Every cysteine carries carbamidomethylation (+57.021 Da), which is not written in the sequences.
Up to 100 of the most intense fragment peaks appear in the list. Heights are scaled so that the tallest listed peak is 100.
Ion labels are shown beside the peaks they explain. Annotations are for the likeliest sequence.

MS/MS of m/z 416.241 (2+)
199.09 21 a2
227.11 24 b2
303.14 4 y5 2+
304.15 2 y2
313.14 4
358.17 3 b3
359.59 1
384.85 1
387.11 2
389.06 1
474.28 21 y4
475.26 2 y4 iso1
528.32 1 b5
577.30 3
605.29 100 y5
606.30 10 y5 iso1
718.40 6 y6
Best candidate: ILMGIER
Probability: 98%
Alternatives: none
Modifications: none
Monoisotopic mass: 830.4684 Da
Intensity explained: 94%
Source protein: Multidrug resistance protein homolog (pr2, Q5ZZM1)
Location: 369-375

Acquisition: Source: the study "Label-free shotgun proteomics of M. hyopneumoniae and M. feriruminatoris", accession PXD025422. Organisms in this study: Mesomycoplasma hyopneumoniae 232 and Mycoplasma feriruminatoris. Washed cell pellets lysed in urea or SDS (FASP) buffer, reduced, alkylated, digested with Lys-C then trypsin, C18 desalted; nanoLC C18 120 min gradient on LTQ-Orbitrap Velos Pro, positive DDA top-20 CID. The sample: strain: 232; material: cells; medium: Hayflick medium without glucose with 0.5% sodium pyruvate; time: 48 h growth. Protein digestion was performed with trypsin. These are CID spectra acquired on LTQ Orbitrap Velos. Expect fragment mass errors of up to 0.5 m/z.